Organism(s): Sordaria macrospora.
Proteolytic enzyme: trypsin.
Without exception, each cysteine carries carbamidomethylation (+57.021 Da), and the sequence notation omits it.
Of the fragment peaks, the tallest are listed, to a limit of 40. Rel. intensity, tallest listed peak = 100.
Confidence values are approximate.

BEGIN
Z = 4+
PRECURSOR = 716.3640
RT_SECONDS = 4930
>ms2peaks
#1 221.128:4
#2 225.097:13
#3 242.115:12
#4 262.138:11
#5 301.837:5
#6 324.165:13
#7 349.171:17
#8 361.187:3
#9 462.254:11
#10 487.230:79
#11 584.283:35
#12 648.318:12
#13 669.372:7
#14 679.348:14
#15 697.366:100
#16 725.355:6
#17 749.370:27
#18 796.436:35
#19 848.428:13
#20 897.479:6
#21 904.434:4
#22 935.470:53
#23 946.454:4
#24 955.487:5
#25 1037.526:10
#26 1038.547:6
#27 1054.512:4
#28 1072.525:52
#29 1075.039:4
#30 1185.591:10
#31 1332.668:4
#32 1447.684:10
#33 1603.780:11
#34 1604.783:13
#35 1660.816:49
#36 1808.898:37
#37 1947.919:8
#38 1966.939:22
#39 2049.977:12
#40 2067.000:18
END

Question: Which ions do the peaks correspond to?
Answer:
  697.366 b6+
  487.230 b4+
  935.470 y9+
  1072.525 y10+
  1660.816 y16+
  584.283 b5+
  796.436 b7+
  749.370 y7+
  2067.000 y20+
  349.171 y3+
  679.348 b6-H2O+
  225.097 b2+
  1604.783 y15+ iso1
  324.165 b3+
  848.428 y8+
  2049.977 y20-NH3+
  648.318 y6+
  462.254 y4+
  1603.780 y15+
  262.138 y2+
  1037.526 b10-H2O+
  1447.684 y13+
  1185.591 y11+
  1947.919 y19-H2O+
  669.372 a6+
  897.479 b8+
  955.487 b18-H2O++
  904.434 y17++
  1332.668 y12+
  1075.039 y21-NH3++
  946.454 y18-NH3++
  1054.512 y10-H2O+
  361.187 int FGGV

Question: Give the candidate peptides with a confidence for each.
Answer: HSVYPIVTGTFGGVDFLHSVTGELSDK
Estimated confidence: near certain, 99%
Alternative assignments: none

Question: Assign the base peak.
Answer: The ion at m/z 697.366 is b6+, corresponding to the first 6 residues (HSVYPI), charge 1+.

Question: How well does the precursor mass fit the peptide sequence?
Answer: The m/z calculates to 716.3632, so the error is +1.2 ppm.

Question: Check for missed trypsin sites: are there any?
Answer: None were missed.

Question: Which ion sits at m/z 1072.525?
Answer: The ion observed at m/z 1072.525 is y10+. It represents the last 10 residues (HSVTGELSDK), charge 1+.